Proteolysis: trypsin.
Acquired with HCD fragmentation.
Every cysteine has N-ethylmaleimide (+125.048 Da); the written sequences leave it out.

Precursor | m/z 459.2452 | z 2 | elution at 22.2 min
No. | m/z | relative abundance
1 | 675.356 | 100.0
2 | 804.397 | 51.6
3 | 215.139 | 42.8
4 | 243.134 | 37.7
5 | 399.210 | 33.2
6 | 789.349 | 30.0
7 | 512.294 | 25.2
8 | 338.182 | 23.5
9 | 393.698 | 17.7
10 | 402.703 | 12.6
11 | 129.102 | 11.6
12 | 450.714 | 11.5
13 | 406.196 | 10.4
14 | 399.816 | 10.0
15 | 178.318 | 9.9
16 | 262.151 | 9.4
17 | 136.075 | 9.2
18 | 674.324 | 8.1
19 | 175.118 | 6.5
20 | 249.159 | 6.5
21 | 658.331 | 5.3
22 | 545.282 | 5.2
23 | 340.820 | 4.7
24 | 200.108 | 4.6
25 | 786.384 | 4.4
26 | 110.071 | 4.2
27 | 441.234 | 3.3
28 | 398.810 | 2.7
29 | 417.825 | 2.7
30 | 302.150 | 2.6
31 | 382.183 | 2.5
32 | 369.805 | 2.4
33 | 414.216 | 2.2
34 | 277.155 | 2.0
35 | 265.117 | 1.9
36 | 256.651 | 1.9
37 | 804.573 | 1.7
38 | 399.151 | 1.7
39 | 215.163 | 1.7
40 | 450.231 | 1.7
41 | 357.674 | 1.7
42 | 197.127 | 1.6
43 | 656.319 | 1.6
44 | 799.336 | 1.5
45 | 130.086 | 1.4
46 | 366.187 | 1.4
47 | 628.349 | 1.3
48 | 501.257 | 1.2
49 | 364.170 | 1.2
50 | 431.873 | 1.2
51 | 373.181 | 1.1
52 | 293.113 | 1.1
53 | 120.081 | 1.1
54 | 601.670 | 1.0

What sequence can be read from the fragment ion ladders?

At charge 2+, a precursor m/z of 459.2452 gives a neutral mass of 916.476 Da.

From the C-terminus, the y series, with water plus one proton (19.018) as its origin:
y1 175.118: +156.100 = R
y2 262.151: +87.033 = S
y3 399.210: +137.059 = H
y4 512.294: +113.084 = L/I
y5 675.356: +163.062 = Y
y6 804.397: +129.041 = E
Remaining mass between the last y ion and MH+: 113.09 = L/I

Here is the b series, read from the N-terminus and starting from a proton (1.007):
b2 243.134: +242.127 = a mass that would fit E + L/I, or K + N
b3 406.196: +163.062 = Y

The matching sequence is IEYIHSR, which has a calculated mass of 916.477 Da. The ladders do not distinguish L from I.

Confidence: firm
Fragment annotation: 110.071 -> imm. H, 136.075 -> imm. Y, 175.118 -> y1+, 215.139 -> a2+, 243.134 -> b2+, 249.159 -> internal YI-CO, 256.651 -> y4++, 262.151 -> y2+, 265.117 -> internal EY-CO, 277.155 -> internal YI, 293.113 -> internal EY, 338.182 -> y5++, 382.183 -> y3-NH3+, 393.698 -> y6-H2O++, 399.210 -> y3+, 402.703 -> y6++, 406.196 -> b3+, 414.216 -> internal YIH, 512.294 -> y4+, 658.331 -> y5-NH3+, 675.356 -> y5+, 786.384 -> y6-H2O+, 804.397 -> y6+